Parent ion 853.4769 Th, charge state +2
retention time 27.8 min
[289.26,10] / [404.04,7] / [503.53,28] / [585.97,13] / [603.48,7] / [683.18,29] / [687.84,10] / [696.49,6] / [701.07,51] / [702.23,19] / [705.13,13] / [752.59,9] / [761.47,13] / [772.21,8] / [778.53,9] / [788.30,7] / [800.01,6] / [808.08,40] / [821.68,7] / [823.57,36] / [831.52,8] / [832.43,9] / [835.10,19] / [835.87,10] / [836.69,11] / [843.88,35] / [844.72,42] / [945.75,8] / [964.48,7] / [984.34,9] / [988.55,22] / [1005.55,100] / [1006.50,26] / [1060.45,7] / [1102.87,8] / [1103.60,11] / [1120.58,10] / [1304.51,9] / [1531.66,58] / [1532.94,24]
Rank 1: LAIC(+57.02)KDALVYRVER
Conf.: 99%
Modifications: carbamidomethylation on C4; Molecular formula: C75H128N22O21S; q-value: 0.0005; Source protein: Ribonucleoside-triphosphate reductase class III catalytic subunit (C8U37_11194, A0A2T5IJN1); Protein positions: 462-475; Taxon: Trichococcus patagoniensis; Precursor neutral mass: 1704.939 Da
Assignments:
[289.26,10] = none / [404.04,7] = none / [503.53,28] = y8^2 / [585.97,13] = b5 / [603.48,7] = none / [683.18,29] = b6-18 / [687.84,10] = none / [696.49,6] = none / [701.07,51] = b6 / [702.23,19] = b6+i / [705.13,13] = y5-17 or y11^2 / [752.59,9] = none / [761.47,13] = y12^2 / [772.21,8] = b7 / [778.53,9] = none / [788.30,7] = none / [800.01,6] = none / [808.08,40] = none / [821.68,7] = none / [823.57,36] = none / [831.52,8] = none / [832.43,9] = none / [835.10,19] = none / [835.87,10] = none / [836.69,11] = none / [843.88,35] = none / [844.72,42] = parent-18^2 / [945.75,8] = none / [964.48,7] = none / [984.34,9] = b9 / [988.55,22] = y8-17 / [1005.55,100] = y8 / [1006.50,26] = y8+i / [1060.45,7] = none / [1102.87,8] = none / [1103.60,11] = none / [1120.58,10] = y9 / [1304.51,9] = none / [1531.66,58] = b13 / [1532.94,24] = none

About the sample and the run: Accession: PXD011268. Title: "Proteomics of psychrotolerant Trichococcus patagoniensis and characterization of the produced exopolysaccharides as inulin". Sample origin: Trichococcus patagoniensis. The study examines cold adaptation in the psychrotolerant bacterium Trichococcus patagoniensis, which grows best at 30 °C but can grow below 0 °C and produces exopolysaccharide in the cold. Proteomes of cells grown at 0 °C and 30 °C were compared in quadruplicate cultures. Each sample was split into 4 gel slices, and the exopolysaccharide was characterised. Recorded for this sample: strain: DSM 18806T; material: cells; treatment: growth at 30 °C; extract: French press lysate, in-gel tryptic digest; fraction: gel slice a. The peptides come from proteins digested with trypsin. The fragmentation method was CID, and the measurements were made on LTQ Orbitrap. Low-resolution MS/MS; allow 0.5 m/z on fragment masses.